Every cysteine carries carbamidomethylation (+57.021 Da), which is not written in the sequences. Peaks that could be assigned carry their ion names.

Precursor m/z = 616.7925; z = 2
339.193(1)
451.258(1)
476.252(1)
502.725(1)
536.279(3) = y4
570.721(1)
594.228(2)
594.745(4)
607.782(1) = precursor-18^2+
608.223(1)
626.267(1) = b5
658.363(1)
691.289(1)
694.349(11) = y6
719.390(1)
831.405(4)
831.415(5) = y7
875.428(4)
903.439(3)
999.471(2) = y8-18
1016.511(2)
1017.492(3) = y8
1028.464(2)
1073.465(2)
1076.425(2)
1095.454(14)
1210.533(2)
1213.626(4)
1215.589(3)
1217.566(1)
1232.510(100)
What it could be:
  SQWHSAPYTR - 90%
Modified residues: none
Formula: C55H77N17O16
Error: -2.4 ppm
Bond coverage: 5 of 9
Organism: Mus musculus
Observed mass: 1231.570 Da
Residues the ladder does not order: S1-Q2, P7-R10

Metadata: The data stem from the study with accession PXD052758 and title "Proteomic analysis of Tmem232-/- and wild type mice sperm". Species: Mus musculus. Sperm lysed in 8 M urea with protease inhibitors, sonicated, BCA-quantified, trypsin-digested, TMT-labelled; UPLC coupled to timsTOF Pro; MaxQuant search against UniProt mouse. Experimental condition: material: sperm from caudal epididymis; time: 8 weeks old; multiplexed genotypes: Tmem232 knockout and wild type. Proteins were subjected to digestion with trypsin. The data come from timsTOF Pro. Fragment peaks have been charge-reduced to 1+ wherever their charge could be determined.